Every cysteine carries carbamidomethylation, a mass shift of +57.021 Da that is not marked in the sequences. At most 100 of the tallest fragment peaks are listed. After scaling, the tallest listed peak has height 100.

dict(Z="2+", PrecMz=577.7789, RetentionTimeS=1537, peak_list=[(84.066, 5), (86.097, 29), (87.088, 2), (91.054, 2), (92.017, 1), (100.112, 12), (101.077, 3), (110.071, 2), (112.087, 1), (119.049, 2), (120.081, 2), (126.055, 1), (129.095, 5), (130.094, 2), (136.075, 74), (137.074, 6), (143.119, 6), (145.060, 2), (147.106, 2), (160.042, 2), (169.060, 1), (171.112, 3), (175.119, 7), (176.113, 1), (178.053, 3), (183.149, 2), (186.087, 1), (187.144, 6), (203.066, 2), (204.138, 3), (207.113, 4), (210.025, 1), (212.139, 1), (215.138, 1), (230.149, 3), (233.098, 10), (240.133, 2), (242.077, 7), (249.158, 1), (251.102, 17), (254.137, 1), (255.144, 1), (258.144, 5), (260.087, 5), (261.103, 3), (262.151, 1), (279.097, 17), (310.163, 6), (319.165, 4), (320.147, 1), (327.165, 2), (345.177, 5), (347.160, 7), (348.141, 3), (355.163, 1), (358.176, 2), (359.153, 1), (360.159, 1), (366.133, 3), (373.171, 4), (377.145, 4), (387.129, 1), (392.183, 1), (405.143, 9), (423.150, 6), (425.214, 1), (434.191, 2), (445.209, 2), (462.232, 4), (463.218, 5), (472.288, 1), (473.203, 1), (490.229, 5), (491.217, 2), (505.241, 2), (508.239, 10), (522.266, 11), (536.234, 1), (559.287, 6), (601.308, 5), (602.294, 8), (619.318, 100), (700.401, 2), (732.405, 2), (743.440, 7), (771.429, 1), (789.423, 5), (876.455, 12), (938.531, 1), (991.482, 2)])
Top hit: YDSGIPPYSR (99%)
Chemical formula: C52H75N13O17 | Calculated monoisotopic mass: 1153.5404 Da | Precursor mass error: +2.5 ppm | Share of listed intensity explained: 69% | Bonds covered: 9 of 9 | From protein: Voltage-gated potassium channel subunit beta-2 (Kcnab2, P62482) | Protein's organism: Mus musculus | Measured neutral mass: 1153.543 Da | Order not fixed by the main ion series: none
Interpreted peaks:
86.10,immonium L/I
112.09,immonium R-NH3
136.08,immonium Y
143.12,GI-CO internal
145.06,SG internal
171.11,GI internal
175.12,y1
203.07,DS internal
240.13,SGI-H2O internal
242.08,DSG-H2O internal
251.10,a2
258.14,SGI internal
260.09,DSG internal
262.15,y2
279.10,b2
310.16,y5++
358.18,PPY internal
366.13,b3
373.17,DSGI internal
405.14,b4-H2O
423.15,b4
425.21,y3
445.21,PPYS internal
505.24,y4-NH3
508.24,a5
522.27,y4
536.23,b5
601.31,y5-H2O
602.29,y5-NH3
619.32,y5
732.41,y6
789.42,y7
876.46,y8
991.48,y9

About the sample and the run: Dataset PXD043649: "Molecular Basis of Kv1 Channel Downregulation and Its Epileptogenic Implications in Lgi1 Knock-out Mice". The sample comes from Mus musculus. Sample conditions: extract: anti-Kv1.2 immunoprecipitate (CHAPS-solubilised). Digestion enzyme: trypsin. Data acquired on Q Exactive.